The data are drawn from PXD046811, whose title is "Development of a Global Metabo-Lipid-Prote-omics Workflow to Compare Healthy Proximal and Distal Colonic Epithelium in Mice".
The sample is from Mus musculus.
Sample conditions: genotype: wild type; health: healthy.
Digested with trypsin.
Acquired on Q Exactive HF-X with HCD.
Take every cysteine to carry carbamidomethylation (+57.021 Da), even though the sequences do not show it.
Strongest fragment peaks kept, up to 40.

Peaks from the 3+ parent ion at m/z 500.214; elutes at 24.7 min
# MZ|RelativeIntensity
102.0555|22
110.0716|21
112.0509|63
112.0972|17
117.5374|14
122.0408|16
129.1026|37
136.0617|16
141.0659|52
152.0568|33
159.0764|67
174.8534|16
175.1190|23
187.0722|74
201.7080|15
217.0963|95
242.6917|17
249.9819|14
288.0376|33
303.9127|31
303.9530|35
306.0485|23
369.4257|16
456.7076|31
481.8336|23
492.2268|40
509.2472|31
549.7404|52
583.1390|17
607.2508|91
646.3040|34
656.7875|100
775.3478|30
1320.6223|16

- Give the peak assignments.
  {"y1": 175.1190, "y4": 509.2472, "y5": 646.3040, "y6": 775.3478, "y7++": 456.7076, "y8++": 492.2268, "y9++": 549.7404, "y10++": 607.2508, "y11++": 656.7875, "b2": 187.0722, "a2": 159.0764, "immonium E": 102.0555, "immonium H": 110.0716}

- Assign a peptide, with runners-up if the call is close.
  GEVDDAHEHGYNR
Posterior probability: 99%

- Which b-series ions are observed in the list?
  b2.

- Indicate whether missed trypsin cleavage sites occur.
  Missed cleavages: none.